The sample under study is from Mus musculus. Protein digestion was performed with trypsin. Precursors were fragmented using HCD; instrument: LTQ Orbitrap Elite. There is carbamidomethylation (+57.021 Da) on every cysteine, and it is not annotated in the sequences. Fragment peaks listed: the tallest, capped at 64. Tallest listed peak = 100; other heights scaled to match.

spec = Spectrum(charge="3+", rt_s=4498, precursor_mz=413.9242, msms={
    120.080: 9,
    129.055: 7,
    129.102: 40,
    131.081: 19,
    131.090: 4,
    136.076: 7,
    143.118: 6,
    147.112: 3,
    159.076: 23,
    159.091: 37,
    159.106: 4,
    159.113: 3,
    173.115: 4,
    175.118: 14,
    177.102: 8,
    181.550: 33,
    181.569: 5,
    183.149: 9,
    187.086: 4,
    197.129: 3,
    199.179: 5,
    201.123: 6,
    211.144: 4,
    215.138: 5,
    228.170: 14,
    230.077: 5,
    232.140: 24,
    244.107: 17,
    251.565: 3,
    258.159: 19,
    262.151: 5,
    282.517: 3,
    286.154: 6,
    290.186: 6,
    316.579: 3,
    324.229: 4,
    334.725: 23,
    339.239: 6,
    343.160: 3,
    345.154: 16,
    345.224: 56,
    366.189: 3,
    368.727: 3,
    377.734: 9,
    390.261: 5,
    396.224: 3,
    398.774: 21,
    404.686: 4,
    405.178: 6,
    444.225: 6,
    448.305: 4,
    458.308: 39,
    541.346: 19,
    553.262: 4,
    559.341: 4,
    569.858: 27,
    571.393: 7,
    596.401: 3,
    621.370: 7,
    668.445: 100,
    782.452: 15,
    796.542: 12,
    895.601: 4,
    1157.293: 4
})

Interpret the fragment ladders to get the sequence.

The precursor ion (m/z 413.9242, charge 3+) has a neutral mass of 1238.751 Da.

y series, C-terminal residue first, counted from water plus a proton (19.018):
y1 175.118: +156.100 = R
y2 232.140: +57.022 = G
y3 345.224: +113.084 = L/I
y4 458.308: +113.084 = L/I
y5 571.393: +113.085 = L/I
y6 668.445: +97.052 = P
y7 796.542: +128.097 = K
y8 895.601: +99.059 = V
Beyond the last y ion, up to the whole peptide (MH+): 344.16 = a gap (residues unknown)

b ions, from the N-terminus, starting at a proton (1.007):
b2 159.076: +158.069 = a gap (could be A + S, or G + T, in either order)
b3 345.154: +186.078 = W
b4 444.225: +99.071 = V
b ion 782.452: +338.227 = a gap (residues unknown)

That gives (158.069 Da)WVKPLLLGR; these steps do not settle the rest. L = Leu or Ile.

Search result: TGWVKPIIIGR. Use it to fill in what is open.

The gap of 158.069 is TG, calculated 158.069.
Whole peptide: calculated 1238.750 Da, measured 1238.751.

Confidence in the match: firm
Fragment ions:
131.081 → a2
159.076 → b2
159.091 → imm(W)
173.115 → y3²⁺
175.118 → y1
183.149 → internal-PI-CO
211.144 → internal-PI
228.170 → internal-VK
232.140 → y2
244.107 → internal-GW
258.159 → internal-WV-CO
286.154 → internal-WV
324.229 → internal-PII
334.725 → y6²⁺
339.239 → internal-KPI
345.154 → b3
345.224 → y3
390.261 → y7-NH3²⁺
398.774 → y7²⁺
444.225 → b4
448.305 → y8²⁺
458.308 → y4
541.346 → y9²⁺
569.858 → y10²⁺
571.393 → y5
668.445 → y6
782.452 → b7
796.542 → y7
895.601 → y8